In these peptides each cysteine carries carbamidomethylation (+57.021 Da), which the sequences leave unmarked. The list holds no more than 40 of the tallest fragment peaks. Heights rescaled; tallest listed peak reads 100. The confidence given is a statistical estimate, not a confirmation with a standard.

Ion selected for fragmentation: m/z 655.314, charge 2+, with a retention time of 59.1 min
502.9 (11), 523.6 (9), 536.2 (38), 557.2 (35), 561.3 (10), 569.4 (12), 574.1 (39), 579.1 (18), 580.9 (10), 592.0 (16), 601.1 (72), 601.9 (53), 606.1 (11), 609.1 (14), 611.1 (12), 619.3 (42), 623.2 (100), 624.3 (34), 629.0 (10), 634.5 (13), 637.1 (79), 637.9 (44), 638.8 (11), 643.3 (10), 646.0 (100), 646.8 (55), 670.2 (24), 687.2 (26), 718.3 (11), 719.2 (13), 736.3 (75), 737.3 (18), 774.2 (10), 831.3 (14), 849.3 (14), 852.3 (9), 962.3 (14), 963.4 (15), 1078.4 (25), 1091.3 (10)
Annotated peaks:
536.2	y5
623.2	y6 +S
736.3	y7 +I
849.3	y8 +L
963.4	y9 +N
1078.4	y10 +D
574.1	b5
687.2	b6 +I
774.2	b7 +S
718.3	y7-18
557.2	b5-17
670.2	b6-17
831.3	b8 or y8-18
646.0	p-18^2
624.3	y6 13C
737.3	y7 13C
Interpretation: CADNLISGNAFK
Confidence: firm
Modifications: only the fixed ones
Elemental formula: C55H88N16O19S
Theoretical neutral mass: 1308.6132 Da
Matched intensity: 51%
Bonds covered: 6 of 11
Organism: Escherichia coli
Stretches of unproven order: C1-A2, G8-K12

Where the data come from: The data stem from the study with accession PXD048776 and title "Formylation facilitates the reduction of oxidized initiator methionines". Organism of origin: Escherichia coli. The study asks how formylation or acetylation of initiator methionines affects their oxidation and their enzymatic reduction by methionine sulfoxide reductases. These two runs appear to be in vitro assays of a formylated MobB N-terminal substrate reduced by MsrA or by MsrB. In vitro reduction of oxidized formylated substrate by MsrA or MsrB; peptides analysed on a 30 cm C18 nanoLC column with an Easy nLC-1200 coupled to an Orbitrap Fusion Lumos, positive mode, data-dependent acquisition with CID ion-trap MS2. The sample: method: C18 nanoLC, Orbitrap Fusion Lumos, positive mode, DDA CID. Digestion enzyme: trypsin. Fragmentation was carried out by CID. MS2 resolution: low (0.5 m/z tolerance).